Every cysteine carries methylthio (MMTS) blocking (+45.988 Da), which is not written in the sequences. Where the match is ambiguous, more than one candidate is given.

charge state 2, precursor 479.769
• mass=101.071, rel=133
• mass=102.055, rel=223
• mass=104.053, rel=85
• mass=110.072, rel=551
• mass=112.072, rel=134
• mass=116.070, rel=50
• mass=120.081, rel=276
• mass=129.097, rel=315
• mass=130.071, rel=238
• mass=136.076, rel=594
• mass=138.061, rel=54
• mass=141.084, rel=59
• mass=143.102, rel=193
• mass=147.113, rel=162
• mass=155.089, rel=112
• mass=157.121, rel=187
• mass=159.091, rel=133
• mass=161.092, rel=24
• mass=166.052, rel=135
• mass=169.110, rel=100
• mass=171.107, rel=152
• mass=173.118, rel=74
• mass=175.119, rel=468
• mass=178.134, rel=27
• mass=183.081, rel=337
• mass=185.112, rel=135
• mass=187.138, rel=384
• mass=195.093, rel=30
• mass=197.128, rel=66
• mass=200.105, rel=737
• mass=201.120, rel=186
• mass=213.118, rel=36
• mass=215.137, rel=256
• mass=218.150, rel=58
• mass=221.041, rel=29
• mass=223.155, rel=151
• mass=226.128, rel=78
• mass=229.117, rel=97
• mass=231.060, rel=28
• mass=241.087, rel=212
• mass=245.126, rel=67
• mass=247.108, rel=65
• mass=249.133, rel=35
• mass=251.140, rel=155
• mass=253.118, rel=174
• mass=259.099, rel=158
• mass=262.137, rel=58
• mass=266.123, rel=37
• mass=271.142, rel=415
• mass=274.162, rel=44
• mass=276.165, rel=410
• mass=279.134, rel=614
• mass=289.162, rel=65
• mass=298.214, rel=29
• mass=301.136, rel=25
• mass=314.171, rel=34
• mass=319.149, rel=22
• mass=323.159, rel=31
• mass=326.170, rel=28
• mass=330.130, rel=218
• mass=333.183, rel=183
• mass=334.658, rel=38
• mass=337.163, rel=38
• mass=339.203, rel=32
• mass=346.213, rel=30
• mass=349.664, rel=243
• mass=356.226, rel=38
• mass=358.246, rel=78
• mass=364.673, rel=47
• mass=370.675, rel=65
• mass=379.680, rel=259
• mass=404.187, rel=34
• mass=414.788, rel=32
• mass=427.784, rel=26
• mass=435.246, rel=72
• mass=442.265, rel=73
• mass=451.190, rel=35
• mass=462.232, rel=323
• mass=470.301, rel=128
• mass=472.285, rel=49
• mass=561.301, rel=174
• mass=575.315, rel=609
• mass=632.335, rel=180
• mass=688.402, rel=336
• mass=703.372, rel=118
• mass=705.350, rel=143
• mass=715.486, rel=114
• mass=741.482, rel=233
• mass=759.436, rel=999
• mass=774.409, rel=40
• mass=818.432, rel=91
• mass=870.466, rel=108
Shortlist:
1. AQAILEASR: 0.99
PTMs: none; Formula: C40H71N13O14; Calculated monoisotopic mass: 957.5243 Da; Explained intensity: 32%; Backbone bonds with an ion: 6 of 8; Neutral mass: 957.523 Da
Labelled peaks:
- y7+, 759.436
- b2+, 200.105
- y5+, 575.315
- y1+, 175.119
- b3+, 271.142
- y6+, 688.402
- y4+, 462.232
- imm(E), 102.055
- y3+, 333.183
- imm(Q), 101.071
- y8-NH3+, 870.466
- y8-H2O++, 435.246
- y2-NH3+, 245.126
- internal LEA, 314.171
- internal AIL, 298.214

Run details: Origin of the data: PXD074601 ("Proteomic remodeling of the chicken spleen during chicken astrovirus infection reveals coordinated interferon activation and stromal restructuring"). Organism of origin: Gallus gallus. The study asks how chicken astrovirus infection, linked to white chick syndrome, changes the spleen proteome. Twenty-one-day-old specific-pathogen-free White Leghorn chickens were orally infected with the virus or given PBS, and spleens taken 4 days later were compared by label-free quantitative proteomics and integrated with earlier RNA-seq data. Conditions of this sample: strain: specific-pathogen-free White Leghorn; material: spleen; time: 4 days post-infection. The enzyme used for digestion was trypsin. Spectra were acquired on Q Exactive.